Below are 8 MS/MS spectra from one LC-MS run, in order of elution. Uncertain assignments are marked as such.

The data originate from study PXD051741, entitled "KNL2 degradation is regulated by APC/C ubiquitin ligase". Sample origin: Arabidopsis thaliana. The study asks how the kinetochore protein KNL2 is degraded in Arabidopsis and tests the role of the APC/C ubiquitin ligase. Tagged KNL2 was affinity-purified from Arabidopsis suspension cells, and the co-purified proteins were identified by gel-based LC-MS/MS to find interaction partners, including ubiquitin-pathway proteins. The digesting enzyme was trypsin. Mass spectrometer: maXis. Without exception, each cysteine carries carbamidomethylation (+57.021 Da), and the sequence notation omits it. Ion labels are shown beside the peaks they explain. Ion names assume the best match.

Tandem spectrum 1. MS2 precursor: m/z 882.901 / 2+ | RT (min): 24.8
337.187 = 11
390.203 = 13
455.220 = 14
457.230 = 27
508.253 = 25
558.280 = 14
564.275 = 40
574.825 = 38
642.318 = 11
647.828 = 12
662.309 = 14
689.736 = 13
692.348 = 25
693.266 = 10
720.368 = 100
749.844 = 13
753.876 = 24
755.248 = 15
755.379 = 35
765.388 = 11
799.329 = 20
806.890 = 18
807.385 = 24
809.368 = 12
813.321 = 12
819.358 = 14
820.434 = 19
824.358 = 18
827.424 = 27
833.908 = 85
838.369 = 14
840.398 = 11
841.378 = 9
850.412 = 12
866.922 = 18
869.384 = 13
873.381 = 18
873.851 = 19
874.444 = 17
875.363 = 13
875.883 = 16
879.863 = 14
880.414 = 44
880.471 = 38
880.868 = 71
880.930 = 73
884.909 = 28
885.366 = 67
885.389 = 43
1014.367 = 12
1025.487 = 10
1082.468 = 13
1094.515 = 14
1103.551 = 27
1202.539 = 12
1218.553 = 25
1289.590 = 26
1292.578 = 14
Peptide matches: no peptide assigned

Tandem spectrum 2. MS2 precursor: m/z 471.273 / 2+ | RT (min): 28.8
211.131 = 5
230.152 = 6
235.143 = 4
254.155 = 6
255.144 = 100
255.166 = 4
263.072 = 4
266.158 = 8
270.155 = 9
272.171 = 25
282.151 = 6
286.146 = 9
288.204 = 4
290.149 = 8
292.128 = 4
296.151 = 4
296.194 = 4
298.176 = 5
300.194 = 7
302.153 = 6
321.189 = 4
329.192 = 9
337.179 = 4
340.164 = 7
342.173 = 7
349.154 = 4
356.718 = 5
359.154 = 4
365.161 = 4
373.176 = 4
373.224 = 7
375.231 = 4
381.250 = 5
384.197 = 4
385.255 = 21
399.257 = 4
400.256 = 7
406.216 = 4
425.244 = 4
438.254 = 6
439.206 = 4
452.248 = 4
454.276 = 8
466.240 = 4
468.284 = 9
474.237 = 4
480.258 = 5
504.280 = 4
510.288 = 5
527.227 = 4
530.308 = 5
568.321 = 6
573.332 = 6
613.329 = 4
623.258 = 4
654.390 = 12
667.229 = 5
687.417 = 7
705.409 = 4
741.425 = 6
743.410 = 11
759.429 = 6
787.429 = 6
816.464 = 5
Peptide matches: no confident match

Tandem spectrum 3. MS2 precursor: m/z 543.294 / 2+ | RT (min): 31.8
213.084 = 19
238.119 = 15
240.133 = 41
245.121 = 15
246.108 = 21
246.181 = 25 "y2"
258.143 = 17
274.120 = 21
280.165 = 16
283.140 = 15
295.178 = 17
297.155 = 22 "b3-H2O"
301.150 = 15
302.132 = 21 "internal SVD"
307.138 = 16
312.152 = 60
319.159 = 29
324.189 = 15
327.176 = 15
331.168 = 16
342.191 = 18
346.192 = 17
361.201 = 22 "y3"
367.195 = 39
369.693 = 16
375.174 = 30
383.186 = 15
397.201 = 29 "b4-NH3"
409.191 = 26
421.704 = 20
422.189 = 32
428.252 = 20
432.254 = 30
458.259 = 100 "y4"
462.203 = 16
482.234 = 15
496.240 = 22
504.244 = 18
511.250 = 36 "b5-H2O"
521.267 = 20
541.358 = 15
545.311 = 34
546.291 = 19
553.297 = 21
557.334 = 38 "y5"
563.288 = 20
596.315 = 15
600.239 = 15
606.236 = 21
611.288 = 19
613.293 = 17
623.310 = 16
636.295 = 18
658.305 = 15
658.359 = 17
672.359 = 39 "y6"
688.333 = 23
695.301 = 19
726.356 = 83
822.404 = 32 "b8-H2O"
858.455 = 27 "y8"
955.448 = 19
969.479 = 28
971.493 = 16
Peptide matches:
1) QVSVDVPDVK 0.95
Formula: C47H80N12O17
Bond coverage: 6 of 9

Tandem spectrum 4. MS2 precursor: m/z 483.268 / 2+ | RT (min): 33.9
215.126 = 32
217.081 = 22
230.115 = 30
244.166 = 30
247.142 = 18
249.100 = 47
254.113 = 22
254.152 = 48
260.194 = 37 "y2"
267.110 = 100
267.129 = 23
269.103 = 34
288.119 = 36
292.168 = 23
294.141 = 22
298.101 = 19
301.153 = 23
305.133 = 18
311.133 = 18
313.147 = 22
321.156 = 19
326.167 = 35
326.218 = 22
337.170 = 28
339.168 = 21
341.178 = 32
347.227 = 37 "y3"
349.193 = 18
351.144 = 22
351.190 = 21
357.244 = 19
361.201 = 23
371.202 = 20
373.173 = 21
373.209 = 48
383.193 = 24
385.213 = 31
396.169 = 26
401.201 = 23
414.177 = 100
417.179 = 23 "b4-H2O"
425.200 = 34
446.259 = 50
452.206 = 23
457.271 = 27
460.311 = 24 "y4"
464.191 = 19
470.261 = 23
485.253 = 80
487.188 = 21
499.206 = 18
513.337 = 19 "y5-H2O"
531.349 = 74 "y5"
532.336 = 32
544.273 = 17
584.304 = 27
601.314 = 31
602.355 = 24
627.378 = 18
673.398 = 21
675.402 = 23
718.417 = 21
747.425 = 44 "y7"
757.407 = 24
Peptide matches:
1) AFSEALSLK 0.85
Formula: C44H72N10O14
Bond coverage: 5 of 8

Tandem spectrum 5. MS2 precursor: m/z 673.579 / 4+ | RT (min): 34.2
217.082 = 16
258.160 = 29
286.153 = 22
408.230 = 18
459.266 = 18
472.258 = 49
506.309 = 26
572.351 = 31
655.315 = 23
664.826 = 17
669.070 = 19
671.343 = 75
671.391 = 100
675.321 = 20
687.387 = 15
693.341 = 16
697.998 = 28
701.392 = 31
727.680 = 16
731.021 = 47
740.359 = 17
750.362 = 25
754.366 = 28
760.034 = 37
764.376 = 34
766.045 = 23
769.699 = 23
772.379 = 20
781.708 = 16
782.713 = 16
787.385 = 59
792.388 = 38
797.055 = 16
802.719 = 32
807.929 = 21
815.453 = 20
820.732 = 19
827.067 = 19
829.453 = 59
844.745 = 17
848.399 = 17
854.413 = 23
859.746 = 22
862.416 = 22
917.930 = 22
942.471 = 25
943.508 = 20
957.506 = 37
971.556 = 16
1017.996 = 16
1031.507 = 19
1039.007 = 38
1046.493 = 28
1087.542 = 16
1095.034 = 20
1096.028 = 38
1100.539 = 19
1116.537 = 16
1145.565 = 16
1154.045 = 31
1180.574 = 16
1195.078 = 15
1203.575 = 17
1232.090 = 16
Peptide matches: unassigned

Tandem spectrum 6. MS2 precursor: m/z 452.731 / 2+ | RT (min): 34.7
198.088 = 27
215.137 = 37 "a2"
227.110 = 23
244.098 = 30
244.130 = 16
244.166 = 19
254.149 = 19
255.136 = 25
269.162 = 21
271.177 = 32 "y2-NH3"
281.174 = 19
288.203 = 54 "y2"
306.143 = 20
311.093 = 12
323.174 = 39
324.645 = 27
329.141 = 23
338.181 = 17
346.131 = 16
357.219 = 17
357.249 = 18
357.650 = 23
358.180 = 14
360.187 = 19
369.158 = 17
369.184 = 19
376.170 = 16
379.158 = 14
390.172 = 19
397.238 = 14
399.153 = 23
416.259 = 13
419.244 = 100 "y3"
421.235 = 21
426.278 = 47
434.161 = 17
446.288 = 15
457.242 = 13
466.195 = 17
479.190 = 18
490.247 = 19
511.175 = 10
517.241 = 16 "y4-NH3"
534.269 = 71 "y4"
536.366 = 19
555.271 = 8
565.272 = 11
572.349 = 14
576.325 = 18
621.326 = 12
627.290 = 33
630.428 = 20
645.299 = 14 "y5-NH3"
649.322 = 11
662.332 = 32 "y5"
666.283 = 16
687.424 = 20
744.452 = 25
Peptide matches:
1) ELQDMLR 0.75

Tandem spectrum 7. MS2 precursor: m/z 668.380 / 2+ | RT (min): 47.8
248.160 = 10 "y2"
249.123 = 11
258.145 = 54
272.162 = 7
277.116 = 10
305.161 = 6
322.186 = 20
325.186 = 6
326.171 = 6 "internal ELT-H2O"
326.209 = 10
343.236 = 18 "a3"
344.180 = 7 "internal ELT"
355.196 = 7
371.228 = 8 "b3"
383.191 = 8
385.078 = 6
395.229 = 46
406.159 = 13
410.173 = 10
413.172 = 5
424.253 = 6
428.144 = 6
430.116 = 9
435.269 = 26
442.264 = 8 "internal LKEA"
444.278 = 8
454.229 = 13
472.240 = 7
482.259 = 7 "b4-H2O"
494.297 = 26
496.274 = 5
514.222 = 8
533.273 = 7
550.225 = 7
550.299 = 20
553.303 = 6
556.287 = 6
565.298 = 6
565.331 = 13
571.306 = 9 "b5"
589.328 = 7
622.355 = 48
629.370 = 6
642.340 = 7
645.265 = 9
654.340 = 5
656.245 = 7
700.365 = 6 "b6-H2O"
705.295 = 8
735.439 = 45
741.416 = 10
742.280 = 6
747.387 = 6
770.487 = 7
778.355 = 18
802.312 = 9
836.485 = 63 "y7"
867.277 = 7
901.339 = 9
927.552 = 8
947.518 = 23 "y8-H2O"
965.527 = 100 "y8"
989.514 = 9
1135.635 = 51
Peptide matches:
1) ELKEAFKELTK 0.75

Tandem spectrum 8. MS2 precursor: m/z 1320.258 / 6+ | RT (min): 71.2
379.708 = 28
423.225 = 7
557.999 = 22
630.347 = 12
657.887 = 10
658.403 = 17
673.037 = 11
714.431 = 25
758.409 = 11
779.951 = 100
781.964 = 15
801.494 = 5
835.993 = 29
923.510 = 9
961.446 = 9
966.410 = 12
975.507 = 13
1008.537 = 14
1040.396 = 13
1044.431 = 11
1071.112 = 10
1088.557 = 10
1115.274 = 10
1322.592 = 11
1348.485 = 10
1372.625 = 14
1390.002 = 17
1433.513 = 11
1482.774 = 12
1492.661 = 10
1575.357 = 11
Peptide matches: none found